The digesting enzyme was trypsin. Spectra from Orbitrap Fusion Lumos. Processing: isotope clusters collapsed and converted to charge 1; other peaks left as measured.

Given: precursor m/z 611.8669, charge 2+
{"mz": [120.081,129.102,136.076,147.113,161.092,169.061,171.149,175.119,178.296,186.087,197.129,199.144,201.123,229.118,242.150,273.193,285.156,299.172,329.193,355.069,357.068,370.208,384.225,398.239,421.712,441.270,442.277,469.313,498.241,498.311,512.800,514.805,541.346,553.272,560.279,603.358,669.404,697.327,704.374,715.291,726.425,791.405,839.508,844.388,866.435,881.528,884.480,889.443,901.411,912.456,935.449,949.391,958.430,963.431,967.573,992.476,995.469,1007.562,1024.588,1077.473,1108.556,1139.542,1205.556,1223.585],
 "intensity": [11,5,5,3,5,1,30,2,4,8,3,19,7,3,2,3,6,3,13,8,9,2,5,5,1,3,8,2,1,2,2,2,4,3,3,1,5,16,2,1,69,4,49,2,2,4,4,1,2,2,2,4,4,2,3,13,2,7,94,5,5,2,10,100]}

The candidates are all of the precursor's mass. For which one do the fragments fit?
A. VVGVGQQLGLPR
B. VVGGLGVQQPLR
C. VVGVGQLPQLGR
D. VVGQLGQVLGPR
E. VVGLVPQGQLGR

D

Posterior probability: 99%
Marked peaks: 171.149 [a2], 175.119 [y1], 186.087 [int GQ], 199.144 [b2], 242.150 [int QL], 285.156 [int VGQ], 299.172 [int GQL], 329.193 [y3], 384.225 [b4], 398.239 [int VGQL], 442.277 [y4], 512.800 [y10^2], 541.346 [y5], 603.358 [precursor-NH3^2], 669.404 [y6], 726.425 [y7], 839.508 [y8], 967.573 [y9], 1007.562 [y10-NH3], 1024.588 [y10]